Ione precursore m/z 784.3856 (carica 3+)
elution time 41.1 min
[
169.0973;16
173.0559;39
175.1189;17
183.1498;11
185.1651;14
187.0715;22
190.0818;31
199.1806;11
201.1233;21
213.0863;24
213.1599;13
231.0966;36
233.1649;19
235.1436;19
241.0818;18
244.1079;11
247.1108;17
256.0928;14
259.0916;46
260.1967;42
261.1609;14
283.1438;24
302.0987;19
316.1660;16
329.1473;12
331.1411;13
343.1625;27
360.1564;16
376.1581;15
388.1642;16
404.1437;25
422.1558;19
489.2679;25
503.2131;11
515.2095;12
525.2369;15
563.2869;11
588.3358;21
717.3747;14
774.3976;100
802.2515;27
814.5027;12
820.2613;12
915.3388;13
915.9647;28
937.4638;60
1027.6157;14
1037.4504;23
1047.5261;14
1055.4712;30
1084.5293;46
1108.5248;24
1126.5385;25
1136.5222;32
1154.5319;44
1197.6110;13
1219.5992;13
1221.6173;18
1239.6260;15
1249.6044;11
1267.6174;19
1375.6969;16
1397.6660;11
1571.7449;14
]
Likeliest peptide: EEYVLNDIGVIFYGEVNDIK + a sodium ion in place of a proton (+21.982 Da) (site open)
Est. probability: 0.90
Lower-ranked matches: none
Taxon: Homo sapiens
Neutral mass: 2350.135 Da
Explained peaks: y_2 260.1967, y_4 489.2679, y_5 588.3358, y_6 717.3747, y_7 774.3976, y_8 937.4638, y_9 1084.5293, y_10 1197.6110, y_16^2 915.9647, b_2 259.0916, b_3 422.1558, b_9 1055.4712, b_10 1154.5319, b_11 1267.6174, b_2-18 241.0818, b_3-18 404.1437, b_4-18 503.2131, b_9-18 1037.4504, b_10-18 1136.5222, b_11-18 1249.6044, b_12-17 1397.6660, a_2 231.0966, a_10 1126.5385, a_11 1239.6260, internal-VL-28 185.1651, internal-GE 187.0715, internal-VL 213.1599, internal-IF-28 233.1649, internal-IF 261.1609, internal-VND 329.1473, internal-EVN 343.1625

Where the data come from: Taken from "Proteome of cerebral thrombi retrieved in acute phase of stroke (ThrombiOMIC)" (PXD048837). The sample analysed here came from Homo sapiens. Sample details: material: cerebral thrombus; clinical group: acute ischemic stroke with large vessel occlusion; treatment: mechanical thrombectomy; extract: gel portion 130-40 kDa, in-gel tryptic digest. Digestion: trypsin. For these measurements the instrument was Q Exactive and fragmentation was done by HCD.